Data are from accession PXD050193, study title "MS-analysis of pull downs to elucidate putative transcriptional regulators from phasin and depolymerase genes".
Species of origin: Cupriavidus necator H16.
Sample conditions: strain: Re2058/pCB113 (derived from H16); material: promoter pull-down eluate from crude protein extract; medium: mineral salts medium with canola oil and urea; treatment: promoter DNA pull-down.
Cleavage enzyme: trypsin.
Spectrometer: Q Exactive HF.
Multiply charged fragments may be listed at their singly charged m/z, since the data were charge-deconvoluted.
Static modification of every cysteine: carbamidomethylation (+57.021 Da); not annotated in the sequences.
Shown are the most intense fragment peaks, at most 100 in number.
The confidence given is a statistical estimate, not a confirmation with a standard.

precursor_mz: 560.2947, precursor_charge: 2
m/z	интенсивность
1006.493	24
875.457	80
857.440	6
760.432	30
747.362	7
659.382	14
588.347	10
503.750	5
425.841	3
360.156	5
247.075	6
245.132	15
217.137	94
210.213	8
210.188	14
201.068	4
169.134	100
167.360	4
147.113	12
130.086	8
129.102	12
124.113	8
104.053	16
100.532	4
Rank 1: IMDTAGRVEK (0.99)
Chemical formula: C46H82N14O16S
Calculated mass: 1118.5754 Da
Precursor error: -0.5 ppm
Intensity explained: 69%
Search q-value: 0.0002
Organism: Cupriavidus necator
Residues the ladder does not order: G6-E9
Peak assignments: immonium M = 104.05; y1-H2O = 129.10; y1-NH3 = 130.09; y1 = 147.11; a2 = 217.14; b2 = 245.13; int MD = 247.08; b3 = 360.16; y9++ = 503.75; y5 = 588.35; y6 = 659.38; y7 = 760.43; y8-H2O = 857.44; y8 = 875.46; y9 = 1006.49